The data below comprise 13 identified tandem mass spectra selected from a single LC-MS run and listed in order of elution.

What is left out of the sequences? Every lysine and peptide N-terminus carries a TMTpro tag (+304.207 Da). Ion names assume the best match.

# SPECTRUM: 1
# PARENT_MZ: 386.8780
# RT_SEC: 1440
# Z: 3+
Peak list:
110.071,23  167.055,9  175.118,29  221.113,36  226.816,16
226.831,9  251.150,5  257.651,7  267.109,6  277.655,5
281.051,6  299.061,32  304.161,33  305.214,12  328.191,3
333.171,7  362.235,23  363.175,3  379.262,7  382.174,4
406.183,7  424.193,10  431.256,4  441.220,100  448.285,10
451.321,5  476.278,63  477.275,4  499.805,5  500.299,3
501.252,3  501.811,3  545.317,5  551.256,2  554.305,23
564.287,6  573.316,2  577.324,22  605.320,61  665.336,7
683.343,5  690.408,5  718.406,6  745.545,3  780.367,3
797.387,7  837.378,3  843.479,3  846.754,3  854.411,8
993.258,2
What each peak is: y1 (175.118); y2 (304.161); y3 (441.220); y3++ (221.113); y4 (554.305); y4++ (277.655); y5 (683.343); y6 (797.387); b1 (362.235); b2 (476.278); b3 (605.320); b4 (718.406); y3-NH3 (424.193); y5-H2O (665.336); y5-H2O++ (333.171); y6-NH3 (780.367); a2 (448.285); a3 (577.324); a4 (690.408); internal LH (251.150); internal HE (267.109); immonium H (110.071); whole tag (305.214)
Possible identities:
1. GNELHER (high)
Share of listed intensity explained: 75%

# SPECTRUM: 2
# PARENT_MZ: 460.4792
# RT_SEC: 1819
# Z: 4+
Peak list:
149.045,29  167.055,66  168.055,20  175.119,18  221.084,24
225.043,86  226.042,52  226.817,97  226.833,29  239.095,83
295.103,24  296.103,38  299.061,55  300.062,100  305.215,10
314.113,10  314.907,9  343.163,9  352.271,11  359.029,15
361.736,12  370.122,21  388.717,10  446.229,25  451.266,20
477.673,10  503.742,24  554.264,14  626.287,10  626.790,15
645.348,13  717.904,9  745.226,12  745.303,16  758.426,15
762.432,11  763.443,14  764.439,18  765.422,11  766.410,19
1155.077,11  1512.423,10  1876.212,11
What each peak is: y1 (175.119); y3 (451.266); y5 (645.348); b4++ (388.717); b5++ (446.229); b6++ (503.742); b7++ (554.264); b9++ (626.287); whole tag (305.215); b9++ isotope (626.790)
Possible identities:
1. RGEEDDTSGHYLR (fairly high)
Share of listed intensity explained: 14%

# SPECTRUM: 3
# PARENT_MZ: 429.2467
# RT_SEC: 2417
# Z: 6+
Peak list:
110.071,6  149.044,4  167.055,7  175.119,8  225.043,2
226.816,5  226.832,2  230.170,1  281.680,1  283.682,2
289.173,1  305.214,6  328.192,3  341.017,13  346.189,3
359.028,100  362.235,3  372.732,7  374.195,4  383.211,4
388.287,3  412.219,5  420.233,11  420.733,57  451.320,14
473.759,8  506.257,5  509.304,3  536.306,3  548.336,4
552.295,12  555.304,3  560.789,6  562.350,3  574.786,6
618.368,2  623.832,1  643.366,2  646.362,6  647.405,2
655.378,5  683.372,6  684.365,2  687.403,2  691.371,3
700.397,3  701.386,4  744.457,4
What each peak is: y1 (451.320); b2 (509.304); b3 (646.362); b7++ (506.257); b8++ (574.786); y2-H2O (562.350); y2-H2O++ (281.680); b4-H2O++ (383.211); a3 (618.368); p++++ (643.366); internal VKD (647.405); internal PVKD (744.457); immonium H (110.071); whole tag (305.214)
Possible identities:
1. FGHHGGNHPVKDVEK (fairly high)
Share of listed intensity explained: 18%

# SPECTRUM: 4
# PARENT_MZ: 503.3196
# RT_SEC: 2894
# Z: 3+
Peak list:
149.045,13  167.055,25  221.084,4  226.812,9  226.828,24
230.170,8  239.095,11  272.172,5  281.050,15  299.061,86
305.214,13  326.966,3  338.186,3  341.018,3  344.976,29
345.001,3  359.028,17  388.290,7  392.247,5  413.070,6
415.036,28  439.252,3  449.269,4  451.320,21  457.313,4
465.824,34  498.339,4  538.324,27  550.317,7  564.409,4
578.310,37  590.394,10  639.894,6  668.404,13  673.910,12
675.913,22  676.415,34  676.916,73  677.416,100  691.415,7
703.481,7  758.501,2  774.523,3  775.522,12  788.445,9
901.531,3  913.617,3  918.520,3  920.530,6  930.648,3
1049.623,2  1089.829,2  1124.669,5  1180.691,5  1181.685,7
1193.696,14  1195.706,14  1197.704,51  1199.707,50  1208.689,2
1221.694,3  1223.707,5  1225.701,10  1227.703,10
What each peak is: y1 (451.320); y5 (930.648); y5++ (465.824); b1 (392.247); b2 (449.269); b3 (578.310); b5 (788.445); b6 (901.531); y2-NH3 (590.394); y3-NH3 (703.481); y5-NH3 (913.617); y5-NH3++ (457.313); a3 (550.317); whole tag (305.214)
Possible identities:
1. SGEPLIRK (high)
Share of listed intensity explained: 17%

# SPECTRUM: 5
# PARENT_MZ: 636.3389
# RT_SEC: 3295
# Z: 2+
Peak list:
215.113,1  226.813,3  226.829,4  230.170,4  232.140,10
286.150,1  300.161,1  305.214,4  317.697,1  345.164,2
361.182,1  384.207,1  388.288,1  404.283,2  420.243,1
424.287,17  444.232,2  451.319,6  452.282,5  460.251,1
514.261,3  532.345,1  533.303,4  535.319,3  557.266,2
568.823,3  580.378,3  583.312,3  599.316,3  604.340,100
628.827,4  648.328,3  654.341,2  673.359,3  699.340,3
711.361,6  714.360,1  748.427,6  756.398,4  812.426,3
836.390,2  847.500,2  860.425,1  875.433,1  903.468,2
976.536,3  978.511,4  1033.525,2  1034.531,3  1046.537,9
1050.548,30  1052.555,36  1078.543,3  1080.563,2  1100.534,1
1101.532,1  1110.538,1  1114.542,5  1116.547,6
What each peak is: y2 (232.140); y3 (361.182); y4 (460.251); y6 (673.359); b1 (452.282); b2 (599.316); b4 (812.426); y2-NH3 (215.113); y5-NH3 (557.266); y7-CH4SO (756.398); b2-CH4SO (535.319); b4-CH4SO (748.427); b5-CH4SO (847.500); b6-CH4SO (976.536); a1 (424.287); p-CH4SO++ (604.340); whole tag (305.214)
Possible identities:
1. FM[Oxidation]VNVEGR (fairly high)
Share of listed intensity explained: 49%

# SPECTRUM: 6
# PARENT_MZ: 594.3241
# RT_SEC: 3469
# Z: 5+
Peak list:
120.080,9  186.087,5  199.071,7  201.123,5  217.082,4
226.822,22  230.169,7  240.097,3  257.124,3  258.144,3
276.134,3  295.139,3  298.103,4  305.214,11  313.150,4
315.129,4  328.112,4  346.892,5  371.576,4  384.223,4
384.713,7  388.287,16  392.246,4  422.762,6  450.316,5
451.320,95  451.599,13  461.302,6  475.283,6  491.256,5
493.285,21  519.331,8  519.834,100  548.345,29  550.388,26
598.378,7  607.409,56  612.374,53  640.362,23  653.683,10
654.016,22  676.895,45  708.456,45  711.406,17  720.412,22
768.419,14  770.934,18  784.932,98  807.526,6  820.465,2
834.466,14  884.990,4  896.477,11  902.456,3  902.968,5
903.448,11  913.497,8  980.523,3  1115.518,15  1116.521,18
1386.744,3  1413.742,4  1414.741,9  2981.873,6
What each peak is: y4 (491.256); y7 (903.448); y9 (1115.518); y15+++ (653.683); b1 (392.246); b3 (640.362); b4 (768.419); b5 (896.477); b2-H2O (475.283); immonium F (120.080); whole tag (305.214); y15+++ isotope (654.016); y9 isotope (1116.521)
Possible identities:
1. STFQQLPGTGVKPDQFHSQTR (high)
Share of listed intensity explained: 16%

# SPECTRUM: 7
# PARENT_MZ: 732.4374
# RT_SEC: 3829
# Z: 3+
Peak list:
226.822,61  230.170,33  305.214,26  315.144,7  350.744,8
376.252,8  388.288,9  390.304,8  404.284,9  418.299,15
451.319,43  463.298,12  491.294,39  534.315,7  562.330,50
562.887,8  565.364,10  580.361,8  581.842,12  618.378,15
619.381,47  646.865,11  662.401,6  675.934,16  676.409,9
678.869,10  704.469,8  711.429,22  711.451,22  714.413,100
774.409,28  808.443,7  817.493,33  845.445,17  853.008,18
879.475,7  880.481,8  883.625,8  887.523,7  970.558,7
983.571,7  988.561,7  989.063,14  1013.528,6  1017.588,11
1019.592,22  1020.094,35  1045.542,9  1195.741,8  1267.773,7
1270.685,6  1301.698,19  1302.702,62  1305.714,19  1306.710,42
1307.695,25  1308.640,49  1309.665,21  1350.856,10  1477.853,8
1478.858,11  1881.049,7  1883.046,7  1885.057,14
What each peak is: y1 (451.319); y2 (883.625); y4++ (562.887); y6 (1350.856); y6++ (675.934); y7++ (711.451); y9++ (817.493); y10++ (853.008); b1 (491.294); b2 (562.330); b4 (774.409); b5 (845.445); a1 (463.298); whole tag (305.214)
Possible identities:
1. WAPDAPEQLKK (high)
Share of listed intensity explained: 27%

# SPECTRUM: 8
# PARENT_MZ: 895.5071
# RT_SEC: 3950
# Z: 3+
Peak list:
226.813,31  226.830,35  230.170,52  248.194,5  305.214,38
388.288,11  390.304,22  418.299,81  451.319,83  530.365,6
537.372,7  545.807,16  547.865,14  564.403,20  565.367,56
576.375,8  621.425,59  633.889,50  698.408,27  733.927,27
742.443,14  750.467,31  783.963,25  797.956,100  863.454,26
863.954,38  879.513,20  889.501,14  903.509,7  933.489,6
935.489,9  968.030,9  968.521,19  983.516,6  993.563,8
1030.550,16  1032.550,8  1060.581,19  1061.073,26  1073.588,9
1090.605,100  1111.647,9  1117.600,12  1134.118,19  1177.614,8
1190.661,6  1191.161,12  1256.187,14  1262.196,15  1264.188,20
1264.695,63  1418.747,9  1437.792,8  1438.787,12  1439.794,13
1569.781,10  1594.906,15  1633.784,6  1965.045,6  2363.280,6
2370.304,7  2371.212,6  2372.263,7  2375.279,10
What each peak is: y1 (451.319); y2 (564.403); y3 (621.425); y4 (750.467); y5 (879.513); y6 (993.563); y7 (1090.605); y7++ (545.807); y10 (1418.747); y14++ (1060.581); y15++ (1134.118); b1 (418.299); b2 (565.367); b4++ (547.865); b5++ (576.375); b6++ (633.889); b7++ (698.408); b8++ (733.927); b9 (1594.906); b9++ (797.956); b11++ (903.509); b12++ (968.030); b13++ (1032.550); b15++ (1117.600); y7-NH3 (1073.588); a1 (390.304); a2 (537.372); p-H2O+++ (889.501); internal PK (530.365); whole tag (305.214)
Possible identities:
1. IFPKGDEAQPNEEGLK (high)
Share of listed intensity explained: 61%

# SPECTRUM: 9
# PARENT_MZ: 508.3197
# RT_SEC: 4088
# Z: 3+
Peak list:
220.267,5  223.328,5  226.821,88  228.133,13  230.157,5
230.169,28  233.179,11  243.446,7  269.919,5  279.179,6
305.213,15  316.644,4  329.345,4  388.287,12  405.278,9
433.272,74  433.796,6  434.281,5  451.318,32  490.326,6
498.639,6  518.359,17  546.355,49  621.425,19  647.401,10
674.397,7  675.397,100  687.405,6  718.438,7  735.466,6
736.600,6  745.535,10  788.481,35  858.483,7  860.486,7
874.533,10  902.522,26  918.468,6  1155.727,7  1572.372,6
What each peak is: y1 (451.318); y3 (621.425); y4 (735.466); b1 (433.272); b2 (546.355); b3 (675.397); b4 (788.481); b5 (902.522); y2-H2O (490.326); y4-NH3 (718.438); a1 (405.278); a2 (518.359); a3 (647.401); a5 (874.533); internal LN (228.133); whole tag (305.213)
Possible identities:
1. QIELNIGK (high)
Share of listed intensity explained: 62%

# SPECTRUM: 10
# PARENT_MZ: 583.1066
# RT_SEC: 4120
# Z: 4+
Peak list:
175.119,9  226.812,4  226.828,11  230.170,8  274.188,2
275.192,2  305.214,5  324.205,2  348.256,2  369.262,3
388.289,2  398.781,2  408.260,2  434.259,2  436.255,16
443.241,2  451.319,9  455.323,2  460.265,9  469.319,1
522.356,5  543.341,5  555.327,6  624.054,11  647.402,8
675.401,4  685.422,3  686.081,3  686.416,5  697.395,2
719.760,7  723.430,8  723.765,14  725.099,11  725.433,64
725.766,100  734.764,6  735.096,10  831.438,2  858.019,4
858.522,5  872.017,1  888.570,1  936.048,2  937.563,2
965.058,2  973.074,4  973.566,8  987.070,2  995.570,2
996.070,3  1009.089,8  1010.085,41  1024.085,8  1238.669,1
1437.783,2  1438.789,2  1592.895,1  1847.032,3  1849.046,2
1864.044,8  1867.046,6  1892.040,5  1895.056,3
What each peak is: y1 (175.119); y2 (274.188); y3 (460.265); y6 (831.438); y10 (1592.895); b1++ (369.262); b3++ (469.319); b6+++ (543.341); b8+++ (624.054); b9+++ (686.081); y3-NH3 (443.241); whole tag (305.214); b9+++ isotope (686.416)
Possible identities:
1. KSIEKELEWVR (fairly high)
Share of listed intensity explained: 12%

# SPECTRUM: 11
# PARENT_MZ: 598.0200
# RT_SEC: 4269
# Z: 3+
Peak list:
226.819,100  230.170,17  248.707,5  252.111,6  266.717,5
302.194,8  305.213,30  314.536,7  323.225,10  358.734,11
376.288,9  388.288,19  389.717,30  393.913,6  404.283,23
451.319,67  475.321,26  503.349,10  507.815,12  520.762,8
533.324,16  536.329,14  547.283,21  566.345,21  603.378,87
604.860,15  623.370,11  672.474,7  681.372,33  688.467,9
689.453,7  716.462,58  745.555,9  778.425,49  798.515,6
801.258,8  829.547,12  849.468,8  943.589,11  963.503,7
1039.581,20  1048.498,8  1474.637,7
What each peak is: y1 (451.319); y2 (566.345); y3 (681.372); y4 (778.425); y4++ (389.717); y5 (849.468); y6 (963.503); b1 (404.283); b2 (475.321); b3 (603.378); b4 (716.462); b5 (829.547); b6 (943.589); a1 (376.288); a4 (688.467); whole tag (305.213)
Possible identities:
1. VAQLLNAPDDK (high)
Share of listed intensity explained: 56%

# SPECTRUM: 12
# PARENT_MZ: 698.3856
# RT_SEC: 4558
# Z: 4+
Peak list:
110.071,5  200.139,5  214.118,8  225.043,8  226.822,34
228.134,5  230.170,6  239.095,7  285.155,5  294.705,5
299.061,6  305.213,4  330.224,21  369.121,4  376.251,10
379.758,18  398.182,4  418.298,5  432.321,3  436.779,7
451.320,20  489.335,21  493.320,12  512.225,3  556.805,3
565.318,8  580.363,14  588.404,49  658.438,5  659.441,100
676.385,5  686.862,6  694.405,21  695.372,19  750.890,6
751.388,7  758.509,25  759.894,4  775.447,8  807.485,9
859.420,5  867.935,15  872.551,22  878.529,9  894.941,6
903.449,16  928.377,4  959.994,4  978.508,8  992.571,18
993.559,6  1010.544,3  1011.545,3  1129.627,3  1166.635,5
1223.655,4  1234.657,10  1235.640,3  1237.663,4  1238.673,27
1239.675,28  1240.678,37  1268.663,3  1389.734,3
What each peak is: y1 (451.320); y2 (580.363); y3 (694.405); y4 (807.485); y5 (878.529); y6 (992.571); y7 (1129.627); y7++ (565.318); y9 (1389.734); y9++ (695.372); y10++ (759.894); y12++ (867.935); y13++ (903.449); y14++ (959.994); b1 (376.251); b2 (489.335); b3 (588.404); b4 (659.441); b5 (758.509); b6 (872.551); y7-NH3++ (556.805); y9-NH3++ (686.862); y10-H2O++ (750.890); y10-NH3++ (751.388); y12-NH3++ (859.420); y13-NH3++ (894.941); internal NL-CO (200.139); internal VN (214.118); internal NL (228.134); internal AVN (285.155); internal PYH (398.182); internal PYHN (512.225); immonium H (110.071); whole tag (305.213)
Possible identities:
1. ALVAVNLASEEPYHNALNEK (high)
Share of listed intensity explained: 61%

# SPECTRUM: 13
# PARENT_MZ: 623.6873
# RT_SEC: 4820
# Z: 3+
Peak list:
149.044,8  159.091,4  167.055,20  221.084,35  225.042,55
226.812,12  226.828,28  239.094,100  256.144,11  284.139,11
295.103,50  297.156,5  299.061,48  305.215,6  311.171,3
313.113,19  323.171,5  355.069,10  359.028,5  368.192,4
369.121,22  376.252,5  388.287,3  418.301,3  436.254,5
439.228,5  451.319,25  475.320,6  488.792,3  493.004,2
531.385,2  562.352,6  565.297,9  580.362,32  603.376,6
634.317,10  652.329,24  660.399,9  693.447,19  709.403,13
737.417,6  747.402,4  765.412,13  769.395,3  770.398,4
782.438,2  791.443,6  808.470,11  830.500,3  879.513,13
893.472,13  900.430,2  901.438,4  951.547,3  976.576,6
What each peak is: y1 (451.319); y2 (580.362); y3 (693.447); y5 (976.576); y5++ (488.792); b1 (436.254); b2 (565.297); b3 (652.329); b4 (765.412); b5 (893.472); y2-H2O (562.352); b3-H2O (634.317); b4-H2O (747.402); a4 (737.417); immonium W (159.091); whole tag (305.215)
Possible identities:
1. MESIQPWIEK (high)
Share of listed intensity explained: 25%

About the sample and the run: The peptides come from proteins digested with trypsin. Run on Orbitrap Fusion Lumos.